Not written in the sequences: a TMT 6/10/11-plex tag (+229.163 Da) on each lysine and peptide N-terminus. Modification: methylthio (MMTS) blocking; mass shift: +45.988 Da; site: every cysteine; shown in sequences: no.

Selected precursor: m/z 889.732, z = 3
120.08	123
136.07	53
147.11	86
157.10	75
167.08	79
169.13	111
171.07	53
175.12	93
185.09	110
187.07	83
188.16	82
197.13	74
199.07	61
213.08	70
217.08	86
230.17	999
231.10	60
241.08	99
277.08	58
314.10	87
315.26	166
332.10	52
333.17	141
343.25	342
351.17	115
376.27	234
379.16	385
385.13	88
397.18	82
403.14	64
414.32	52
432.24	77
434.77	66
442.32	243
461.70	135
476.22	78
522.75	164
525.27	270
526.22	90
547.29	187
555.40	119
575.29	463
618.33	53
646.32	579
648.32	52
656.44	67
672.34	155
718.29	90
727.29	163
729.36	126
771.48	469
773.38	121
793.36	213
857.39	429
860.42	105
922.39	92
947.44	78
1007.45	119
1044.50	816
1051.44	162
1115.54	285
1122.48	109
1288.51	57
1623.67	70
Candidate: CPVAM[Oxidation]EEADDTVAPSSTFCK
P(correct): 0.99
Modifications: oxidation on M5
Elemental formula: C105[13C]8H181N23[15N]2O38S5
Calculated monoisotopic mass: 2666.1812 Da
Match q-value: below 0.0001
Order not shown by the fragments: D9-V12
Interpreted peaks: 120.08 is immonium F, 157.10 is internal PS-CO, 167.08 is internal PS-H2O, 169.13 is internal PV-CO, 185.09 is internal PS, 187.07 is internal AD, 197.13 is internal PV, 199.07 is internal DT-H2O, 217.08 is internal DT, 230.17 is tag ion, 277.08 is internal M[Oxidation]E, 314.10 is internal DDT-H2O, 332.10 is internal DDT, 351.17 is a_1, 376.27 is y_1, 379.16 is b_1, 403.14 is internal ADDT, 476.22 is b_2, 522.75 is y_7²⁺, 525.27 is y_2, 547.29 is a_3, 575.29 is b_3, 618.33 is a_4, 646.32 is b_4, 672.34 is y_3, 729.36 is b_5-CH4SO, 773.38 is y_4, 793.36 is b_5, 860.42 is y_5, 922.39 is b_6, 947.44 is y_6, 1044.50 is y_7, 1051.44 is b_7, 1115.54 is y_8, 1122.48 is b_8, 1623.67 is b_13

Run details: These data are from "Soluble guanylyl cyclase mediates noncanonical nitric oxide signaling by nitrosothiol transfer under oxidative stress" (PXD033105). Species in the dataset: Mus musculus and Rattus norvegicus. Proteolysis was carried out with trypsin. These spectra were measured on Q Exactive HF.